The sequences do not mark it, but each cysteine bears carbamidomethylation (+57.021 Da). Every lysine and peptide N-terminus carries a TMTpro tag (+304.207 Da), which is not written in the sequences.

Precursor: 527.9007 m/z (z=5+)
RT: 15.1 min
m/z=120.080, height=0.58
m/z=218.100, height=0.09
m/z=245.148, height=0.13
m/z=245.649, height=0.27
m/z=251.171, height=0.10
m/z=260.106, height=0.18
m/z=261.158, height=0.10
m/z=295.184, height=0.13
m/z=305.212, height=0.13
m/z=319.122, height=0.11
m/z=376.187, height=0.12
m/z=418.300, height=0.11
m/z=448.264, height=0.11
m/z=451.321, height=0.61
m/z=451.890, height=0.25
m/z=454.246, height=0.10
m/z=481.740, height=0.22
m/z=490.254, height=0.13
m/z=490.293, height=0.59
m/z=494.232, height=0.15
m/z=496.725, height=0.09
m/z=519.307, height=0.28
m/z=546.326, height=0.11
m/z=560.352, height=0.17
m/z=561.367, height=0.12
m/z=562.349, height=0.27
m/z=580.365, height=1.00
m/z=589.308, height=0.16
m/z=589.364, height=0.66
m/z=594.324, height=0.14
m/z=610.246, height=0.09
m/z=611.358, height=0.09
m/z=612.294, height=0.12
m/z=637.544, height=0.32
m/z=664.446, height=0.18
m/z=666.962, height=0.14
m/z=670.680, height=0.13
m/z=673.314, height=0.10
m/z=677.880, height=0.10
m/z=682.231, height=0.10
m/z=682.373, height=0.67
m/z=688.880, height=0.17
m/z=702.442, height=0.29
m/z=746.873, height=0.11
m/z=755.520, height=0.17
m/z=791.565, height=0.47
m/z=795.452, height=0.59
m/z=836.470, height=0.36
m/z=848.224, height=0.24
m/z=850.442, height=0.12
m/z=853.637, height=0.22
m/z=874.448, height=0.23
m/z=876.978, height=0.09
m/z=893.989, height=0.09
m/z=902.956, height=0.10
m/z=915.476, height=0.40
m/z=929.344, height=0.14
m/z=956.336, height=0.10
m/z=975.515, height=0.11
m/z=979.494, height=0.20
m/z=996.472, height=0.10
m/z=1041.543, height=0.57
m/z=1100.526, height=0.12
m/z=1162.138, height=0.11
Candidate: GQVLFDLVCEHLNLLEK (confident, 99%)
Modifications: only the fixed ones | Chemical formula: C107[13C]14H197N25[15N]4O33S | Calculated monoisotopic mass: 2634.4700 Da | Precursor error: -1.1 ppm | Species: Homo sapiens
Labelled peaks:
| m/z | ion |
|---|---|
| 120.080 | immonium F |
| 305.212 | tag ion |
| 376.187 | internal-LFD |
| 451.321 | y1 |
| 490.293 | b2 |
| 494.232 | internal-EHLN |
| 561.367 | a3 |
| 562.349 | y2-H2O |
| 580.365 | y2 |
| 589.364 | b3 |
| 702.442 | b4 |
| 836.470 | y11^2 |
| 893.989 | y12^2 |
| 915.476 | b13^2 |

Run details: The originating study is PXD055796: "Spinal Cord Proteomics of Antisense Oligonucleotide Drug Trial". The sample under study is from Homo sapiens. Protease: trypsin. Acquisition details: instrument Orbitrap Astral, fragmentation HCD.